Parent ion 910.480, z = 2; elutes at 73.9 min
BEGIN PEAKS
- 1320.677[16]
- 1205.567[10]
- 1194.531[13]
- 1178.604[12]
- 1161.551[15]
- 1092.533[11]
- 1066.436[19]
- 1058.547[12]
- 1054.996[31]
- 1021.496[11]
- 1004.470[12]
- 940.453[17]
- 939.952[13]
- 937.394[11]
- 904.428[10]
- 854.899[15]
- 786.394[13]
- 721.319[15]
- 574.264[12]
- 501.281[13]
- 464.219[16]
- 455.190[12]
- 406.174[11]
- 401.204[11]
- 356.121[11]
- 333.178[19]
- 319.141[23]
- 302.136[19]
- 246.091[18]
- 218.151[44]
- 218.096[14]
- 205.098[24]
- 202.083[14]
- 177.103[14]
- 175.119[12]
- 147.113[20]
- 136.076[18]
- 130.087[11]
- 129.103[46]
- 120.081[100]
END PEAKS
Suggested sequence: SNKGIYVQLIDDLEGR
P(correct): 90%
Mods: none
Formula: C79H130N22O27
Calculated mass: 1818.9476 Da
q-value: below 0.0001
Neutral mass: 1818.945 Da
Annotation:
y1	175.12
y9	1058.55
y11	1320.68
b2	202.08
b14-NH3^2	786.39
Imm-Y	136.08

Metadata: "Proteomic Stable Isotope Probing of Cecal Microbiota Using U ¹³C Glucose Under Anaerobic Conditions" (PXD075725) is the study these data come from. Experimental condition: organism: mouse cecal microbiota; treatment: 100% U-13C glucose labelling; medium: deoxygenated M9 medium with 0.3 g/L sodium thioglycolate; setting: anaerobic incubation. Enzymatic digestion was performed using trypsin. These are HCD spectra acquired on Orbitrap Fusion Lumos.